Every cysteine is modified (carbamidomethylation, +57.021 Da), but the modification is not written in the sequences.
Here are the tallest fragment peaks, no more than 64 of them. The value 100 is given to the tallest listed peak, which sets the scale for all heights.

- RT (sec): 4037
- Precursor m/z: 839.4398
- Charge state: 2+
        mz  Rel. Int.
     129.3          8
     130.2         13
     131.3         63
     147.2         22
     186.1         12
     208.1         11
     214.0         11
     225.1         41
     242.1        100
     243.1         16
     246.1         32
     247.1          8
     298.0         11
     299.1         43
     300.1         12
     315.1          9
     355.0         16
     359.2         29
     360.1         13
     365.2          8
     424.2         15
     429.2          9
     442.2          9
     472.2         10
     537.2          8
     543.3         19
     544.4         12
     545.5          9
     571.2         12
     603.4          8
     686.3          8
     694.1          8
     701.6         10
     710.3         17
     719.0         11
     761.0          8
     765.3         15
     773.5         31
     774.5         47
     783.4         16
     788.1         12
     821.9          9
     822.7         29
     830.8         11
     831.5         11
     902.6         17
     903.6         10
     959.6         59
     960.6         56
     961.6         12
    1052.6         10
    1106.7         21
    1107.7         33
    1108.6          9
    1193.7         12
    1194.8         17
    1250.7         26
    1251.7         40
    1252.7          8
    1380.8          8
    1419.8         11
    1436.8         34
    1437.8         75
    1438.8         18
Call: LQGEGSFGETEALLVK
Confidence: 0.99
Competing matches: none in contention
PTMs: none
Elemental formula: C74H120N18O26
Calculated monoisotopic mass: 1676.8621 Da
Precursor error: +1.7 ppm
Fragment matches:
y1-H2O 129.3
y1-NH3 130.2
y1 147.2
a2 214.0
b2-NH3 225.1
b2 242.1
y2 246.1
b3 299.1
y3 359.2
y4 472.2
y5 543.3
b7-H2O 701.6
y14++ 719.0
y7 773.5
precursor-H2O++ 830.8
y8 902.6
y8 isotope 903.6
y9 959.6
y10 1106.7
y11 1193.7
y12 1250.7
y14-NH3 1419.8
y14 1436.8

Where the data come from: This sample is of Methylorubrum extorquens PA1 origin. Experimental condition: strain: PA1; material: bacterial cells. Cleaved with trypsin. Mass spectrometer: Orbitrap Fusion. Fragmentation method: HCD. The fragment scans are low resolution (about ±0.5 m/z).